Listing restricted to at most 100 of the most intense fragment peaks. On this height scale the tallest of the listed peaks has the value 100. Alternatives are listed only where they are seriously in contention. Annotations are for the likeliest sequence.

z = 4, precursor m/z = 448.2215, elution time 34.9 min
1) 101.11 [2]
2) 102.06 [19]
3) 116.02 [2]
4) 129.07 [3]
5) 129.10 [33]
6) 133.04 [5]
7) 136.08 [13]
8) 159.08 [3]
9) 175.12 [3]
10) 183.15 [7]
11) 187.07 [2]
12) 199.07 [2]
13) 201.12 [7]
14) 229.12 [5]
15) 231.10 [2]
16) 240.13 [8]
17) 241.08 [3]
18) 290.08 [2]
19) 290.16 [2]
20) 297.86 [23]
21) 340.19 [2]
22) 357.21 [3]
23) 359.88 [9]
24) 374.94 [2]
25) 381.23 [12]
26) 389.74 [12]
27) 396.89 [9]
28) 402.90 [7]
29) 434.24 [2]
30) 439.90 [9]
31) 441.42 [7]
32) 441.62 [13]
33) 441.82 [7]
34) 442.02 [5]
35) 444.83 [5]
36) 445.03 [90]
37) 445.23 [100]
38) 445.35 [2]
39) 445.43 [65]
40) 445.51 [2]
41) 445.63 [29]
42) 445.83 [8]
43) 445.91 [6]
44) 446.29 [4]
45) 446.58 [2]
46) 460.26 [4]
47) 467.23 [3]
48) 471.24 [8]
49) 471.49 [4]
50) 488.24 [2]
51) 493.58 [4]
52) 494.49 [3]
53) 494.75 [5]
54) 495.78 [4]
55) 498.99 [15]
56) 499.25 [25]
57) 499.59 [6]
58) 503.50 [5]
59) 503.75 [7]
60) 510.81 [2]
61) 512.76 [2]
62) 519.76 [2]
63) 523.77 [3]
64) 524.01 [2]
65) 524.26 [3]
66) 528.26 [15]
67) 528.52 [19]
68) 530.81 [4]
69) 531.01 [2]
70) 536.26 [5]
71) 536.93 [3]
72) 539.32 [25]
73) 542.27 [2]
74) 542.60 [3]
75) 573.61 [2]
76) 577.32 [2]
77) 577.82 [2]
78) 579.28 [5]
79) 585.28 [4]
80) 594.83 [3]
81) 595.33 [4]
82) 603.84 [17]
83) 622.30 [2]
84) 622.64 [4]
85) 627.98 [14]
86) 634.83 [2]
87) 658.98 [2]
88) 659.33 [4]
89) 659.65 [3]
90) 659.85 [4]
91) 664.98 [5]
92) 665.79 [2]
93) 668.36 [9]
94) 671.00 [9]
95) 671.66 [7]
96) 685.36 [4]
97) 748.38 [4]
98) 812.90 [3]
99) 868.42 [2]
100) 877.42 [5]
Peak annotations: 460.26 (y8 2+), 495.78 (y9 2+), 577.32 (y10 2+), 634.83 (y11 2+), 685.36 (y12 2+), 573.61 (y15 3+), 129.07 (b2), 129.10 (y1-H2O), 101.11 (Imm-K), 102.06 (Imm-E), 136.08 (Imm-Y), 577.82 (y10 2+ M+1)
Ranking:
- AGEYTDYASQKAKETK (probable)
Modified residues: none | Calculated mass: 1788.8530 Da | Mass error: +2.2 ppm | Cleavages seen: 7 of 15 | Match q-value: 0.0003 | Precursor neutral mass: 1788.857 Da | Stretches of unproven order: E3-Y4, S9-K16

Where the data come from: Recorded for this sample: material: tempeh; extract: SDS lysate, S-Trap tryptic peptides. Cleaved with trypsin. Run on Orbitrap Exploris 480, fragmented with HCD.